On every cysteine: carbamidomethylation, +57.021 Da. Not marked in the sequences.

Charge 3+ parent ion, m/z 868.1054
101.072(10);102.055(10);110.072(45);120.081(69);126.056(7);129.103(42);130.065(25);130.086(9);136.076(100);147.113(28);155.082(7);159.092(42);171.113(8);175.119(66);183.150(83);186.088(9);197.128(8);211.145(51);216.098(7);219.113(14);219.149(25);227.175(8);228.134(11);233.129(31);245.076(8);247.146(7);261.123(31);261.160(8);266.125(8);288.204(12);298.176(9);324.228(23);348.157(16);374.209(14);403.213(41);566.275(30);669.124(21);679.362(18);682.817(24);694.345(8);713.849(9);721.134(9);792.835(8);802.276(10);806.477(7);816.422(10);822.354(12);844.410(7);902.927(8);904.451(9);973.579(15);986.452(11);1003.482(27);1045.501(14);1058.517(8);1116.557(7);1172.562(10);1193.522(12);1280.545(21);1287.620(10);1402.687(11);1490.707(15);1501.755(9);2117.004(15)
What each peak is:
175.119	y1
403.213	y3
566.275	y4
679.362	y5
816.422	y6
1402.687	y11
1501.755	y12
844.410	y13++
1058.517	y17++
261.123	b2
374.209	b3
904.451	y14-NH3++
233.129	a2
266.125	int GAH
324.228	int PIL
101.072	Imm-Q
110.072	Imm-H
136.076	Imm-Y
159.092	Imm-W
Peptide call: YPILYGAHWVQTQQTHLYPMR
Est. probability: 0.99
Chemical formula: C122H176N32O30S | Theoretical neutral mass: 2601.2951 Da | Matched intensity: 41% | Cleavages seen: 11 of 20 | Organism: Trypanosoma brucei | Measured neutral mass: 2601.294 Da | Order not fixed by the main ion series: Y1-P2, Y5-H8, Q11-T15, P19-M20

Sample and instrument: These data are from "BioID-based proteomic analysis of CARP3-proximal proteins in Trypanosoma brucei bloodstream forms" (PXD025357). The sample material stems from Trypanosoma brucei. Recorded for this sample: material: cells; time: bloodstream form. The digesting enzyme was trypsin. The mass spectrometer was Q Exactive. Note that fragments of known charge are reported as if singly charged.